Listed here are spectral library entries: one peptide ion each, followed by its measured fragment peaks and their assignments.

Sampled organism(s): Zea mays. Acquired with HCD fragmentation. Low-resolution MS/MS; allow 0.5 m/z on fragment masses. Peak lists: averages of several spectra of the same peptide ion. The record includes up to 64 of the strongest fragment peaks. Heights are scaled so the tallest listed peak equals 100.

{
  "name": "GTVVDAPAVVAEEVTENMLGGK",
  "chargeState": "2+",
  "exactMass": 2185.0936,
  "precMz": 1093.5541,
  "m_z": [129.45, 141.22, 169.16, 173.25, 183.11, 201.19, 204.22, 240.24, 254.20, 261.20, 268.22, 272.26, 282.20, 283.18, 299.47, 300.19, 301.18, 314.20, 339.23, 355.29, 367.28, 374.30, 399.30, 400.25, 438.33, 454.28, 496.32, 497.30, 505.38, 514.35, 515.32, 567.40, 585.40, 586.41, 619.45, 620.39, 696.47, 748.48, 753.44, 795.51, 849.52, 850.54, 852.54, 948.59, 949.67, 1077.61, 1078.62, 1206.65, 1207.66, 1271.70, 1277.72, 1278.69, 1279.68, 1376.80, 1377.79, 1378.75, 1475.81, 1476.85, 1626.91, 1643.92, 1644.96, 1645.95, 1829.95, 1830.95],
  "rel_int": [5, 5, 12, 4, 7, 14, 5, 5, 22, 20, 15, 17, 52, 7, 4, 100, 13, 8, 11, 4, 11, 11, 45, 9, 9, 6, 23, 6, 7, 33, 7, 9, 31, 9, 17, 5, 11, 12, 6, 5, 23, 9, 7, 14, 6, 12, 6, 14, 10, 4, 28, 18, 6, 27, 18, 4, 7, 6, 6, 43, 40, 10, 5, 7],
  "assignment": ["", "b2-H2O", "", "", "", "", "y2", "b3-H2O", "", "y3", "", "", "", "", "", "", "", "", "b4-H2O", "", "", "y4", "", "", "", "b5-H2O", "", "", "y5", "", "", "", "", "", "y6", "y6 M+1", "", "y7", "", "", "y8", "y8 M+1", "", "y9", "y9 M+1", "y10", "y10 M+1", "y11", "y11 M+1", "", "y12", "y12 M+1", "", "y13", "y13 M+1", "", "y14", "y14 M+1", "y16-NH3", "y16", "y16 M+1", "", "y18", ""]
}
Conf.: 0.99